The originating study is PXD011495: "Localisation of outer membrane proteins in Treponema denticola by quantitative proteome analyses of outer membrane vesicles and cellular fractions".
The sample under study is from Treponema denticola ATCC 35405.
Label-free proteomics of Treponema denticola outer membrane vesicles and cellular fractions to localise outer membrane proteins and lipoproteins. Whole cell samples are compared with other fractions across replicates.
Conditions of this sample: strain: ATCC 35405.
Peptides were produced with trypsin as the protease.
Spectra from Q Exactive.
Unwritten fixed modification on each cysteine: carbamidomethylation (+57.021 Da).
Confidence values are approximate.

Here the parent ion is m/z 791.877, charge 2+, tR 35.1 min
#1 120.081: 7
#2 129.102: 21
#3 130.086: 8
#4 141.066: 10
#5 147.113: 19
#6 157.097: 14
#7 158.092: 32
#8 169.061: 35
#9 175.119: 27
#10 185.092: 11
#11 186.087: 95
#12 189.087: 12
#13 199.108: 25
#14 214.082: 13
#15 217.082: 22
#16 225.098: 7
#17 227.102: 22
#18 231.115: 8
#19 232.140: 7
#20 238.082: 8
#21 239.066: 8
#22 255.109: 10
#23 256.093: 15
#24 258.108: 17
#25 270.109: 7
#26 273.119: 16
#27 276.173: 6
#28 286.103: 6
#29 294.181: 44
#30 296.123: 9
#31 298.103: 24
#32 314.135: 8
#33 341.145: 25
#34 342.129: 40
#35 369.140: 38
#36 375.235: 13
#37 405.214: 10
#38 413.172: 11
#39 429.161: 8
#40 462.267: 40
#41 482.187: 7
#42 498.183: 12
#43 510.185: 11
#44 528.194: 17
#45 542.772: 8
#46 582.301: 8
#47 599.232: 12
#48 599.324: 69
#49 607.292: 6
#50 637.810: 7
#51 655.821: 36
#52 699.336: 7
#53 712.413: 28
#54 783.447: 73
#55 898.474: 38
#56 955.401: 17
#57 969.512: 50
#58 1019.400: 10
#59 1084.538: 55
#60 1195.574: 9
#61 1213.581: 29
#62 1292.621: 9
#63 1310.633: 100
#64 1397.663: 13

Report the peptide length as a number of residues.
Number of residues: 15.

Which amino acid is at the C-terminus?
That is arginine (R).

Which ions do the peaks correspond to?
175.119 = y1 +R, 375.235 = y3 +SI, 462.267 = y4 +S, 599.324 = y5 +H, 712.413 = y6 +I, 783.447 = y7 +A, 898.474 = y8 +D, 969.512 = y9 +A, 1084.538 = y10 +D, 542.772 = y10(2+), 1213.581 = y11 +E, 607.292 = y11(2+), 1310.633 = y12 +P, 655.821 = y12(2+), 1397.663 = y13 +S, 699.336 = y13(2+), 186.087 = b2 +NA, 273.119 = b3 +S, 582.301 = y5-17, 1195.574 = y11-18, 1292.621 = y12-18, 169.061 = b2-17, 255.109 = b3-18, 256.093 = b3-17, 482.187 = b5-17, 158.092 = a2, 157.097 = internal SP-28, 185.092 = internal SP, 199.108 = internal PE-28, 225.098 = internal HS, 227.102 = internal PE, 258.108 = internal ADA, 296.123 = internal SPE-18, 314.135 = internal SPE, 342.129 = internal PED, 429.161 = internal SPED, 528.194 = internal PEDAD, 599.232 = internal PEDADA

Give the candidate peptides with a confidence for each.
NASPEDADAIHSSIR
How sure: 99%

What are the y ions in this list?
y1, y3, y4, y5, y6, y7, y8, y9, y10, y11, y12 and y13.

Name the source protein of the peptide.
Triosephosphate isomerase (tpiA, Q73NB9), residues 176 to 190.